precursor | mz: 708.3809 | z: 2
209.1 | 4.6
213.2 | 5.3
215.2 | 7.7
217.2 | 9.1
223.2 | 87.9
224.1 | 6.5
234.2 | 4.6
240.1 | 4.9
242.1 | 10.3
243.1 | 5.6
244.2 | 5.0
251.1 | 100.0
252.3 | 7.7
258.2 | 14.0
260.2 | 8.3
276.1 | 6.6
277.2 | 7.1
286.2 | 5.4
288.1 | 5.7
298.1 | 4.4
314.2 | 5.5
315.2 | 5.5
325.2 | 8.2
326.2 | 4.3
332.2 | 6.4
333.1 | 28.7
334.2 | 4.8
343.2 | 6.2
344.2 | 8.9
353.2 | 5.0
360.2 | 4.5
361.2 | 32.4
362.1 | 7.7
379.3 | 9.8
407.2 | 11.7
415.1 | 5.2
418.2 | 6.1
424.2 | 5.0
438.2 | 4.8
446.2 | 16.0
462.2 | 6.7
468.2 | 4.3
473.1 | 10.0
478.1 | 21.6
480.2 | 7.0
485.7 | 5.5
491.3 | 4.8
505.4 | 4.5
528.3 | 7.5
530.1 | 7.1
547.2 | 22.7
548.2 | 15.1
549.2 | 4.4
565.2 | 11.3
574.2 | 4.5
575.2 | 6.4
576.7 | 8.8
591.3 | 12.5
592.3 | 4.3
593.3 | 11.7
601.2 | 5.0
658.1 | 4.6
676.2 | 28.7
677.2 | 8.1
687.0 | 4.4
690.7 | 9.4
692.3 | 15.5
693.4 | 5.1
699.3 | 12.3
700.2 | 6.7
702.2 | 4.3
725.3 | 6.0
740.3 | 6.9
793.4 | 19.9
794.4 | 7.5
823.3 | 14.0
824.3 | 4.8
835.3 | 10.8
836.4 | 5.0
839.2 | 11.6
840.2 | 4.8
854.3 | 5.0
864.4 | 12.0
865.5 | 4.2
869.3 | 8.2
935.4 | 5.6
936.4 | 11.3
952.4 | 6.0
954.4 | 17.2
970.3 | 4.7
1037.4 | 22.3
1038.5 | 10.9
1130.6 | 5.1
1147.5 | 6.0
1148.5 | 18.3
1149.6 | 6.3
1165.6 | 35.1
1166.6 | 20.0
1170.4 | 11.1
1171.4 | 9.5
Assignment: HLQTLFETLGEK (prob. 0.99)
Elemental formula: C64H102N16O20
Monoisotopic mass: 1414.7456 Da
Precursor mass error: +1.1 ppm
Share of listed intensity explained: 52%
Bond coverage: 9 of 11
From protein: Penicillin-binding protein 4* (pbpE, P32959)
Position in protein: 8-19
Neutral mass: 1414.747 Da
Fragment ions: 223.2 a_2; 251.1 b_2; 276.1 y_2; 333.1 y_3; 361.2 b_3-H2O; 379.3 b_3; 446.2 y_4; 462.2 b_4-H2O; 480.2 b_4; 547.2 y_5; 565.2 a_5; 575.2 b_5-H2O; 593.3 b_5; 676.2 y_6; 677.2 y_6 13C; 699.3 p-H2O^2; 740.3 b_6; 823.3 y_7; 824.3 y_7 13C; 869.3 b_7; 936.4 y_8; 952.4 b_8-H2O; 970.3 b_8; 1037.4 y_9; 1038.5 y_9 13C; 1147.5 y_10-H2O; 1148.5 y_10-NH3; 1149.6 y_10-NH3 13C; 1165.6 y_10; 1166.6 y_10 13C

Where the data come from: This one is from Bacillus subtilis subsp. subtilis NCIB 3610 = ATCC 6051 = DSM 10. Recorded for this sample: strain: NCIB 3610; material: pellicle biofilm cells; time: 28 h. The proteins underwent trypsin digestion. Ion dissociation was performed by HCD. MS2 resolution: low (0.5 m/z tolerance).